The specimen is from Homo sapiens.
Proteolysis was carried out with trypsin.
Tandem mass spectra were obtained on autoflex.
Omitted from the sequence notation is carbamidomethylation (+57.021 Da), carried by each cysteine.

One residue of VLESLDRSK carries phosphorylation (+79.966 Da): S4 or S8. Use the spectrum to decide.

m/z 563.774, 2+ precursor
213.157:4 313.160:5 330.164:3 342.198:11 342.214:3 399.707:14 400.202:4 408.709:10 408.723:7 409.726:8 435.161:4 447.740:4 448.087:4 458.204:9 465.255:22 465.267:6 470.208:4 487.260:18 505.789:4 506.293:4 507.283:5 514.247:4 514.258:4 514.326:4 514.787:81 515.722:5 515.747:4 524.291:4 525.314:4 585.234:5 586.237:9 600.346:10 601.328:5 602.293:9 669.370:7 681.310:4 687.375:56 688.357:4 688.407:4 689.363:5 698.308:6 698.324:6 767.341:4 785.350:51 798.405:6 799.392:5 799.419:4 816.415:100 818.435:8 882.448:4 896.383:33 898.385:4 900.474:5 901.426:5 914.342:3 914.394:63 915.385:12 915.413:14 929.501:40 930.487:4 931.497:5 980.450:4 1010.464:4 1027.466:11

What is seen for y3 at 470.208, y4 at 585.234 and y5 at 698.324 fits S8 and does not fit S4. Localized to S8: VLESLDRS[Phospho]K.

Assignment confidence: 99%
Marked peaks:
ion	m/z
b2	213.157
internal LES	330.164
b3	342.198
y7-H3PO4^2+	408.709
y8-H3PO4^2+	465.255
y3	470.208
y4-H3PO4	487.260
y8^2+	514.247
precursor-H3PO4^2+	514.787
y4	585.234
y5-H3PO4	600.346
y5-NH3	681.310
y6-H3PO4	687.375
y5	698.324
y6-H2O	767.341
y6	785.350
y7-H3PO4	816.415
b8-H3PO4	882.448
y7-H2O	896.383
y7	914.394
y8-H3PO4	929.501
b8	980.450
y8-NH3	1010.464
y8	1027.466